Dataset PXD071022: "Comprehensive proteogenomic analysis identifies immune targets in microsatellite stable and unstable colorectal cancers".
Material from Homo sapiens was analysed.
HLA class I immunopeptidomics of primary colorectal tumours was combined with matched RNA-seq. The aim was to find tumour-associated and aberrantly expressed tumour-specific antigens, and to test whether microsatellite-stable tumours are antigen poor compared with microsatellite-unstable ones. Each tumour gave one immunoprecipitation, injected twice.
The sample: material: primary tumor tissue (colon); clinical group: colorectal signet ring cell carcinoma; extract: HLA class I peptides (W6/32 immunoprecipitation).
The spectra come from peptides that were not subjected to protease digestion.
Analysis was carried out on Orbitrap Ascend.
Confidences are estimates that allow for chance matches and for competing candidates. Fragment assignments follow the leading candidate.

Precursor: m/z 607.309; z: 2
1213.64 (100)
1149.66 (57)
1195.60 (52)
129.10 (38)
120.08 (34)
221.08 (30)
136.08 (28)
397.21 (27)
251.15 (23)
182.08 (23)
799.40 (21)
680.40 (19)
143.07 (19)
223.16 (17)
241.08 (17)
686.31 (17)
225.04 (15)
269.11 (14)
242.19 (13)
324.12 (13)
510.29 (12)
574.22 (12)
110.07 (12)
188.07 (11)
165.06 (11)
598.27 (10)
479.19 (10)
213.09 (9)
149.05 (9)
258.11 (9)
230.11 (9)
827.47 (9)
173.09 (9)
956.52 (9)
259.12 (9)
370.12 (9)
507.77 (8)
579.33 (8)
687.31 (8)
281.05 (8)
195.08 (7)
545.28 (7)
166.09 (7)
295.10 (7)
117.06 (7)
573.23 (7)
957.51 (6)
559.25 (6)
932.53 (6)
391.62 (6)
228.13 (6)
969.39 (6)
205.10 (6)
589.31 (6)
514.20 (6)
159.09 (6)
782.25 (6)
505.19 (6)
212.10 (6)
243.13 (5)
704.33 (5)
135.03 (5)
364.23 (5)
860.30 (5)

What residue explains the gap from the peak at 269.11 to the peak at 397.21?
Gap: 128.10 | Match: lysine (K) | Residue mass: 128.09

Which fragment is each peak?
182.08 is y(1), 269.11 is y(2), 397.21 is y(3), 510.29 is y(4), 680.40 is y(6), 827.47 is y(7), 258.11 is b(2), 704.33 is b(6), 241.08 is b(2)-NH3, 370.12 is b(3)-NH3, 573.23 is b(5)-H2O, 574.22 is b(5)-NH3, 686.31 is b(6)-H2O, 799.40 is b(7)-H2O, 507.77 is b(9)-H2O^2+, 230.11 is a(2), 120.08 is imm. F, 136.08 is imm. Y

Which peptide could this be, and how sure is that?
QEEFGIIKSY
ID confidence: 99%